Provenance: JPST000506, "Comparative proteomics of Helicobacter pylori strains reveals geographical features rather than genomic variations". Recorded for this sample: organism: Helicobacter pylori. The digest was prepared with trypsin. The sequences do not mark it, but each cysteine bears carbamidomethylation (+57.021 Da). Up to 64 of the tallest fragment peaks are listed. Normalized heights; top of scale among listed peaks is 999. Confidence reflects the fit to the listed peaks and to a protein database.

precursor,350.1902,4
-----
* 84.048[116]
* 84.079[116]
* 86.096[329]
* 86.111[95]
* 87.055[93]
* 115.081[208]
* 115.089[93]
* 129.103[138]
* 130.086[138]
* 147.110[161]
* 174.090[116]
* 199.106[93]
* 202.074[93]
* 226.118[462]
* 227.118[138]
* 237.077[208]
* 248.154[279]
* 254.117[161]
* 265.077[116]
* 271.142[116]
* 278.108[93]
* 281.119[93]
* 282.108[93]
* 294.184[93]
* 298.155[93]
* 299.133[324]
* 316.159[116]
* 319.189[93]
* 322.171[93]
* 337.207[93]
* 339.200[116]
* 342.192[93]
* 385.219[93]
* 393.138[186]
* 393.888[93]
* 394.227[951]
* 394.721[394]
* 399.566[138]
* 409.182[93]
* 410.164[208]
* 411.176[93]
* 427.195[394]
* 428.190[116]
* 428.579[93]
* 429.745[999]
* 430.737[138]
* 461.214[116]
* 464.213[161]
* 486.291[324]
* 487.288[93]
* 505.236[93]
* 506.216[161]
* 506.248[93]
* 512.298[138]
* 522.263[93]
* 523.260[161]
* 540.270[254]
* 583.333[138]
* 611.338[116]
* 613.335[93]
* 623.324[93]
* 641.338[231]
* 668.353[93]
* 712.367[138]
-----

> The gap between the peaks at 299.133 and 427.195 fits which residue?
It works out to 128.062, which fits glutamine (Q) (residue mass 128.059).

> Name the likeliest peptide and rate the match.
NSPQLANRPTATK (confidence 0.99)

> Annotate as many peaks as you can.
immonium Q-NH3 (84.048), immonium K-NH3 (84.079), immonium L/I (86.096), a(1) (87.055), y(1)-H2O (129.103), y(1)-NH3 (130.086), y(1) (147.110), a(2) (174.090), internal PT (199.106), internal PQ (226.118), internal PQ 13C (227.118), y(2) (248.154), a(3) (271.142), b(3)-H2O (281.119), b(3)-NH3 (282.108), b(3) (299.133), y(3) (319.189), y(6)(2+) (337.207), internal PQL (339.200), internal ANR (342.192), y(7)-H2O(2+) (385.219), y(7)(2+) (394.227), y(11)(3+) (399.566), b(4)-H2O (409.182), b(4)-NH3 (410.164), b(4) (427.195), y(12)(3+) (428.579), y(8)(2+) (429.745), y(9)(2+) (486.291), b(5)-H2O (522.263), b(5)-NH3 (523.260), b(5) (540.270), b(6) (611.338)

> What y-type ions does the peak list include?
y1, y2, y3, y6, y7, y8, y9, y11 and y12.